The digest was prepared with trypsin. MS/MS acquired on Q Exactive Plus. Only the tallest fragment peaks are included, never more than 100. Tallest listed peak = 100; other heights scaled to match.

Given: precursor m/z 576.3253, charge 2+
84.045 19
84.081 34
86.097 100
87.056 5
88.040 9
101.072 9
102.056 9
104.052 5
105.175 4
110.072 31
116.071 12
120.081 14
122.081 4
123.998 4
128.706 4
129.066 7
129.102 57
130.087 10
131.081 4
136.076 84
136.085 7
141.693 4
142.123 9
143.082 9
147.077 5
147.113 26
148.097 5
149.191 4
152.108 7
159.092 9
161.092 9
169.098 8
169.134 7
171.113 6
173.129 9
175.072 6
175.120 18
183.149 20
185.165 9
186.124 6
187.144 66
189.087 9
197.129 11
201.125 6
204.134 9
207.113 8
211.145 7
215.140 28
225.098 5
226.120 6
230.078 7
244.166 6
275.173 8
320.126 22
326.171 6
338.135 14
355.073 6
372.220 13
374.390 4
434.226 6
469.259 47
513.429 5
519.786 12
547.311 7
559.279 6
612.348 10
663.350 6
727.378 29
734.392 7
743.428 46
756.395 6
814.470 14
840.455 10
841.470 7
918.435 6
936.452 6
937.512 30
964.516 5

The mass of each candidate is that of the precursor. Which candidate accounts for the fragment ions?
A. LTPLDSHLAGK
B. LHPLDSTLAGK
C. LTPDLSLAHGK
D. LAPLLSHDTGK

Choose A, LTPLDSHLAGK. Matched b and y ions stand at 10 for A, 5 for B, 8 for C and 3 for D.

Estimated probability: 0.99
What each peak is: immonium L/I = 86.097 | a2 = 187.144 | y1-H2O = 129.102 | y9(2+) = 469.259 | immonium K-NH3 = 84.081 | immonium H = 110.072 | y9 = 937.512 | y7 = 727.378 | b2 = 215.140 | y1 = 147.113 | y10(2+) = 519.786 | b2-H2O = 197.129 | y8 = 840.455 | y6 = 612.348 | y1-NH3 = 130.087 | immonium D = 88.040 | y2 = 204.134 | y3 = 275.173 | PLD internal = 326.171 | y2-H2O = 186.124 | PLDSHL internal = 663.350